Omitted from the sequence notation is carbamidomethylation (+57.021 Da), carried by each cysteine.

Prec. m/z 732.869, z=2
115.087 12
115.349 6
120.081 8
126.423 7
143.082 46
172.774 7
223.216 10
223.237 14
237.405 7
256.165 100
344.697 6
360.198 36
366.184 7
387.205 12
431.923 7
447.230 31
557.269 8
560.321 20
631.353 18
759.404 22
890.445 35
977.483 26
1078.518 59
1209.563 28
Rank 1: [Carbamyl]-VIMTSMQALSGAGR (85%)
PTMs: carbamylation on the N-terminus; Chemical formula: C59H105N19O20S2; Intensity explained: 85%; From protein: aspartate-semialdehyde dehydrogenase (asd, A0A060HJF8); Residues: 176-189
Peak labels: 115.09 is a1+ | 143.08 is b1+ | 256.17 is b2+ | 360.20 is y4+ | 387.21 is b3+ | 447.23 is y5+ | 557.27 is b5-H2O+ | 560.32 is y6+ | 631.35 is y7+ | 759.40 is y8+ | 890.45 is y9+ | 977.48 is y10+ | 1078.52 is y11+ | 1209.56 is y12+

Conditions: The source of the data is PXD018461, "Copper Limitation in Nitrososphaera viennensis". The biological source of the sample is Nitrososphaera viennensis EN76. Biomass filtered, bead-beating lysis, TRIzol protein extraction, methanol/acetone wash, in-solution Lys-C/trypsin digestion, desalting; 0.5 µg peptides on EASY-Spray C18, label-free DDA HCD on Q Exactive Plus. Sample conditions: strain: EN76; material: cells; treatment: copper limitation (TETA chelator); time: 13 days; extract: TRIzol protein extract. Protease: trypsin. Mass spectrometer: Q Exactive Plus. Fragments with a clear isotope pattern were recalculated as singly charged ions.